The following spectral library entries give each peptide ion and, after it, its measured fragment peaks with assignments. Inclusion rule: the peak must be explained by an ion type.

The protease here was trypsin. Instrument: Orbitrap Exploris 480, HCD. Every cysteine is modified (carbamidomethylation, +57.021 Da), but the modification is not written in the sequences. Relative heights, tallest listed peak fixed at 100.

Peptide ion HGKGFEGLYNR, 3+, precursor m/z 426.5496
110.071;68 Imm-H
112.086;5 Imm-R-NH3
120.080;100 Imm-F
136.075;52 Imm-Y
158.091;4 y1-NH3
175.118;33 y1
195.088;7 b2
264.137;5 b5²⁺
272.134;6 y2-NH3
289.160;12 y2
435.198;4 y3-NH3
452.223;41 y3
565.307;11 y4
622.327;38 y5
713.330;5 b7
733.359;5 y6-H2O
751.370;9 y6
955.458;3 y8
Reliability: confident

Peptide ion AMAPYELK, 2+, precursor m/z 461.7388
129.102;100 y1-H2O
130.086;27 y1-NH3
136.075;38 Imm-Y
147.112;45 y1
175.089;49 a2
203.084;33 b2
246.124;15 a3
260.196;11 y2
274.118;31 b3
325.181;14 y5²⁺
371.227;5 y3-H2O
389.235;6 y3
552.306;7 y4
649.352;24 y5
720.389;18 y6
Reliability: confident

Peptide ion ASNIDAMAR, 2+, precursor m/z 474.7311
112.087;9 Imm-R-NH3
131.081;28 a2
141.065;7 b2-H2O
158.092;16 y1-NH3
159.076;23 b2
175.119;100 y1
246.155;8 y2
255.108;8 b3-H2O
273.118;14 b3
377.196;9 y3
448.233;45 y4
563.258;89 y5
676.343;32 y6
773.366;12 y7-NH3
790.383;24 y7
877.419;7 y8
Reliability: confident

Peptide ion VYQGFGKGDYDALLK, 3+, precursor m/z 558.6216
120.080;52 Imm-F
129.101;51 y1-H2O
130.085;14 y1-NH3
136.075;100 Imm-Y
147.112;28 y1
187.143;5 y3²⁺
235.142;36 a2
260.195;15 y2
263.138;7 b2
300.152;3 int DAL
444.316;5 y4
642.330;9 y12²⁺
697.352;5 y13-H2O²⁺
697.850;11 y13-NH3²⁺
706.358;3 y13²⁺
722.406;4 y6
787.884;4 y14²⁺
788.392;5 y14²⁺+i
894.449;14 y8
1079.562;5 y10
1283.643;3 y12
Reliability: confident